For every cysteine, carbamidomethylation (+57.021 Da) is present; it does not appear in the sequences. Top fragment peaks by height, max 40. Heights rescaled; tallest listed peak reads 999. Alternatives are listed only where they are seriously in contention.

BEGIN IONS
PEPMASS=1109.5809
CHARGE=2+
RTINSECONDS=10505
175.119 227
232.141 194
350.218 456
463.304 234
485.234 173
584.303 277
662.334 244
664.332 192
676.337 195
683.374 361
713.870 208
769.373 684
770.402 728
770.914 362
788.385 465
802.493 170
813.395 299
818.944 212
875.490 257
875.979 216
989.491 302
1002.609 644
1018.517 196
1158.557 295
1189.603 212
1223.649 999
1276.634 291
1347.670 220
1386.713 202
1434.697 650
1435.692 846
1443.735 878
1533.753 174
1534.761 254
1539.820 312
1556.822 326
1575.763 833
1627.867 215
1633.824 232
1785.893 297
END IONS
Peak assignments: y1 = 175.119 | b6 = 662.334 | y7 = 676.337 | y15-NH3++ = 770.402 | y8 = 813.395 | y12 = 1223.649 | y13 = 1386.713 | y14 = 1443.735 | y15 = 1556.822 | y16 = 1627.867
Proposed sequence: FLMQAAIGYPLTVHGTGGQTR (90%)
Mods: none
Elemental formula: C99H156N28O28S
Calculated mass: 2217.1365 Da
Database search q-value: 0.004
Precursor neutral mass: 2217.147 Da

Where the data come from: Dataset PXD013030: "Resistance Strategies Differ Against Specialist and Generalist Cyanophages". Conditions of this sample: organism: Synechococcus; treatment: cyanophage infection. Digestion protease: trypsin. The mass spectrometer used was Q Exactive, with HCD as the fragmentation method.